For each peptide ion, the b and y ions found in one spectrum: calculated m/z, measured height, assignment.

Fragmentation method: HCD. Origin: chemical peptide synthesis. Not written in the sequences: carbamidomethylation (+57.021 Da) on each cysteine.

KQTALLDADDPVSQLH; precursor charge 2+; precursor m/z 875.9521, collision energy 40
156.077 100 y1
257.161 13 b2
269.161 29 y2
358.208 5 b3
397.219 8 y3
429.246 7 b4
484.251 21 y4
542.330 9 b5
583.320 2 y5
655.414 7 b6
680.373 22 y6
770.441 4 b7
795.400 3 y7
841.478 2 b8
910.427 2 y8
956.505 3 b9
981.464 2 y9
1071.532 13 b10
1096.491 3 y10
1209.575 1 y11

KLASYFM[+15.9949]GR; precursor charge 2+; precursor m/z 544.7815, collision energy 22
242.186 27 b2
313.223 11 b3
400.255 3 b4
480.734 8 y8 2+
526.244 12 y4
563.319 6 b5
689.308 13 y5
776.340 29 y6
847.377 100 y7
960.461 72 y8

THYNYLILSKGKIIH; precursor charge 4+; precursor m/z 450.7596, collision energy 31
156.077 100 y1
239.114 24 b2
269.161 14 y2
340.145 1 b5 2+
348.232 17 y6 2+
382.245 6 y3
391.748 48 y7 2+
396.687 2 b6 2+
402.177 5 b3
448.290 86 y8 2+
453.229 1 b7 2+
504.832 24 y9 2+
510.340 2 y4
516.220 8 b4
567.361 30 y5
679.283 11 b5
695.456 11 y6
766.435 2 b13 2+
782.488 17 y7
792.367 30 b6
895.572 7 y8
905.452 3 b7

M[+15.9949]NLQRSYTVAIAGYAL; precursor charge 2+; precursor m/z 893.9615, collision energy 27
132.102 2 y1
203.139 11 y2
262.086 2 b2
366.202 5 y3
375.170 2 b3
423.224 3 y4
494.261 8 y5
505.740 12 b8 2+
555.274 27 b9 2+
590.793 100 b10 2+
607.345 3 y6
647.335 31 b11 2+
659.329 2 b5
678.382 2 y7
682.853 20 b12 2+
711.364 19 b13 2+
746.361 1 b6
792.896 2 b14 2+
828.414 1 b15 2+
909.425 5 b7
1010.472 6 b8
1109.541 16 b9
1180.578 27 b10
1293.662 22 b11
1364.699 11 b12
1421.721 13 b13

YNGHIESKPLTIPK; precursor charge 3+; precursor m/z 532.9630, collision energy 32
147.113 36 y1
244.166 100 y2
278.114 12 b2
334.721 39 y6 2+
335.135 3 b3
357.250 7 y3
398.768 1 y7 2+
442.284 5 y8 2+
458.297 9 y4
465.227 3 b8 2+
472.194 13 b4
506.806 1 y9 2+
513.754 1 b9 2+
563.348 6 y10 2+
570.296 2 b10 2+
571.381 8 y5
585.278 10 b5
620.820 4 b11 2+
631.877 8 y11 2+
660.388 23 y12 2+
668.434 43 y6
677.362 4 b12 2+
714.321 13 b6
717.409 21 y13 2+
801.353 9 b7
883.561 5 y8
929.448 6 b8
1012.604 9 y9
1125.688 4 y10

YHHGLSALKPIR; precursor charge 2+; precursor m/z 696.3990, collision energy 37
175.119 39 y1
301.130 91 b2
385.256 20 y3
438.188 23 b3
513.351 13 y4
546.338 40 y10 2+
697.472 10 y6
784.504 33 y7
897.588 23 y8
954.609 100 y9
1091.668 60 y10

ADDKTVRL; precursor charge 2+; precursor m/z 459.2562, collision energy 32
132.102 9 y1
187.071 17 b2
288.203 9 y2
302.098 6 b3
308.711 19 y5 2+
366.224 43 y6 2+
387.271 21 y3
393.709 11 b7 2+
423.738 26 y7 2+
488.319 100 y4
531.241 3 b5
616.414 29 y5
731.441 33 y6
786.410 2 b7
846.468 8 y7

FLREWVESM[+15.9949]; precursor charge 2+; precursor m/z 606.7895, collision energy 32
166.053 96 y1
253.085 100 y2
261.160 3 b2
366.695 3 b5 2+
382.128 5 y3
416.229 1 b6 2+
417.261 10 b3
481.196 3 y4
546.303 13 b4
732.383 34 b5
831.451 55 b6
952.419 6 y7
960.494 84 b7
1047.526 19 b8
1065.503 2 y8

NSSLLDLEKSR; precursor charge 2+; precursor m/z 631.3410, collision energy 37
175.119 14 y1
202.082 59 b2
262.151 13 y2
289.114 13 b3
316.690 2 y5 2+
374.203 5 y6 2+
390.246 22 y3
402.198 4 b4
430.745 12 y7 2+
487.287 8 y8 2+
519.289 23 y4
530.803 9 y9 2+
574.320 7 y10 2+
632.373 65 y5
747.400 98 y6
860.484 100 y7
973.568 37 y8
1060.600 42 y9
1147.632 6 y10